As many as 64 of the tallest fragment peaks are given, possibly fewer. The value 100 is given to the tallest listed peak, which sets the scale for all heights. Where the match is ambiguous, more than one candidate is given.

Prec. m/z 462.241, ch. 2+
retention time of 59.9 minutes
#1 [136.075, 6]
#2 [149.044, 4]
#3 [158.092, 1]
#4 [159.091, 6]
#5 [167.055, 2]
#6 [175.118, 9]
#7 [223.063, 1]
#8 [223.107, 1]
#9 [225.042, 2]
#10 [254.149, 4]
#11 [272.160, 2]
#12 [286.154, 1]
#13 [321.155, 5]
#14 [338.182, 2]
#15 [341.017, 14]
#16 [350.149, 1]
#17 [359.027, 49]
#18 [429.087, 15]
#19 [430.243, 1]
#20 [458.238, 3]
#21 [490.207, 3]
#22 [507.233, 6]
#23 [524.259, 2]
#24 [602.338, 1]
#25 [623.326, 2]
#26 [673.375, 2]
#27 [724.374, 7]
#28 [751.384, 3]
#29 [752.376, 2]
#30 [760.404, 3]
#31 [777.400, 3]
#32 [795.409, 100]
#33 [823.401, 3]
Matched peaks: 175.12 y1 +R, 602.34 y4 +WQI, 673.38 y5 +A, 760.40 y6 +S, 158.09 y1-NH3, 490.21 b4-H2O, 223.11 a2, 136.08 Y immonium, 159.09 W immonium
Rank 1: YSAWQIR, 90%
Elemental formula: C43H62N12O11
Theoretical neutral mass: 922.4661 Da
Share of listed intensity explained: 12%
Backbone bonds with an ion: 4 of 6
Observed mass: 922.467 Da
Residues the ladder does not order: W4-I6

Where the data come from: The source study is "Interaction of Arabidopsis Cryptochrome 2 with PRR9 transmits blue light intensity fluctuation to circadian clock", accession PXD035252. Source organism: Arabidopsis thaliana. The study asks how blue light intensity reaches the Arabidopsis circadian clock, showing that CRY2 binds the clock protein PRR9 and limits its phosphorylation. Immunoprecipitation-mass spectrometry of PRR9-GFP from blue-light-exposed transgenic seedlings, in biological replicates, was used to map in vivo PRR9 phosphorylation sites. Sample details: genotype: PRR9:PRR9-GFP transgenic; material: seedlings; treatment: blue light 40 µmol m-2 s-1; time: 5 h blue light from ZT0 (ZT5); medium: MS medium with 3% sucrose; extract: GFP-Trap immunoprecipitation of PRR9-GFP, on-bead trypsin digest. Enzyme used for proteolysis: trypsin. Setup: Orbitrap Fusion Lumos, HCD.